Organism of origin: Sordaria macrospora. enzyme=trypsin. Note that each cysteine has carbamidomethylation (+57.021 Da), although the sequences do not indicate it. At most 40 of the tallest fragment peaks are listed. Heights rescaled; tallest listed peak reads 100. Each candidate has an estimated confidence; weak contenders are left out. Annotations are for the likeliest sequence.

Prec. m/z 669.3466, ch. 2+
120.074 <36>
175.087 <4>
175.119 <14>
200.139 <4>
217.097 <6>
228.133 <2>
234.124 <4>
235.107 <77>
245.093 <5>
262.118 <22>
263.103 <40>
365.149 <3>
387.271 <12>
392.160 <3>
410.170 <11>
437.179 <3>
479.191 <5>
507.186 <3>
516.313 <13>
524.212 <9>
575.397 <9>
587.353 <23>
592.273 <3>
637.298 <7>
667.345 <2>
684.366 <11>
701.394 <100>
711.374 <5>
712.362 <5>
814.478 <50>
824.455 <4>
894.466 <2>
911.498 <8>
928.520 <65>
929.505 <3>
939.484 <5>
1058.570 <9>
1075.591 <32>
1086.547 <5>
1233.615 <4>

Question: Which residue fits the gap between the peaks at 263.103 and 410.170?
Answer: The spacing comes out at 147.067. That corresponds to phenylalanine (F), residue mass 147.068.

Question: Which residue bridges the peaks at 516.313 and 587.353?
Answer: Gap of 71.040 observed, consistent with residue mass 71.037 for alanine (A).

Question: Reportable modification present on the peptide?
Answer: The answer is no.

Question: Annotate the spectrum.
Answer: 175.119: y1+ +R, 387.271: y3+ +VI, 516.313: y4+ +E, 587.353: y5+ +A, 701.394: y6+ +N, 814.478: y7+ +I, 928.520: y8+ +N, 1075.591: y9+ +F, 263.103: b2+ +DF, 410.170: b3+ +F, 524.212: b4+ +N, 637.298: b5+ +I, 684.366: y6-NH3+, 911.498: y8-NH3+, 1058.570: y9-NH3+, 245.093: b2-H2O+, 392.160: b3-H2O+, 507.186: b4-NH3+, 235.107: a2+, 200.139: NI-CO internal, 228.133: NI internal, 234.124: FN-CO internal, 262.118: FN internal

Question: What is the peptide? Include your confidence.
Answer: DFFNINAEVIR
Certainty: very high
Alternatives: none found

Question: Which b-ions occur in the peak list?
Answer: b2, b3, b4 and b5.

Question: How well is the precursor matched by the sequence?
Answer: Calc. m/z 669.3461, error +0.8 ppm.

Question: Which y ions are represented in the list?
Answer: y1, y3, y4, y5, y6, y7, y8 and y9.